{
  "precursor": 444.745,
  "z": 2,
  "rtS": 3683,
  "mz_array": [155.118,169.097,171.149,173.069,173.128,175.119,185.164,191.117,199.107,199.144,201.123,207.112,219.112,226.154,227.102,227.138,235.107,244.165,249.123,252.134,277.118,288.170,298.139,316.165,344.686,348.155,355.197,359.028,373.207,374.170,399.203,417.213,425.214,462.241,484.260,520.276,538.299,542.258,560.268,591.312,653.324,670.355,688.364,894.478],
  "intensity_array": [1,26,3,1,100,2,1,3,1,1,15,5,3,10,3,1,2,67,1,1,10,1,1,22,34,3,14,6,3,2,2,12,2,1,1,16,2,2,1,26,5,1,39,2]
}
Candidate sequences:
- TVPAFEPK	0.99
Elemental formula: C42H65N9O12
Explained intensity: 88%
Bonds covered: 5 of 7
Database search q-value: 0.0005
Source protein: Succinate dehydrogenase flavoprotein subunit (sdhA, Q9I3D5)
Taxon: Pseudomonas aeruginosa
Observed mass: 887.475 Da
Stretches of unproven order: T1-V2, P7-K8
Fragment ions:
244.165,y2
373.207,y3
520.276,y4
591.312,y5
688.364,y6
344.686,y6^2
201.123,b2
226.154,y2-H2O
227.138,y2-NH3
355.197,y3-H2O
670.355,y6-H2O
173.128,a2
169.097,internal PA
191.117,internal AF-CO
199.107,internal EP-CO
219.112,internal AF
227.102,internal EP
249.123,internal FE-CO
277.118,internal FE
316.165,internal PAF
348.155,internal AFE
374.170,internal FEP
542.258,internal PAFEP

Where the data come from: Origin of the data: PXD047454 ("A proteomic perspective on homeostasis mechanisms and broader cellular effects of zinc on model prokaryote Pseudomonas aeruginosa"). Origin (species): Pseudomonas aeruginosa PAO1. The protein sample was treated with trypsin for digestion. Spectra were acquired on Q Exactive.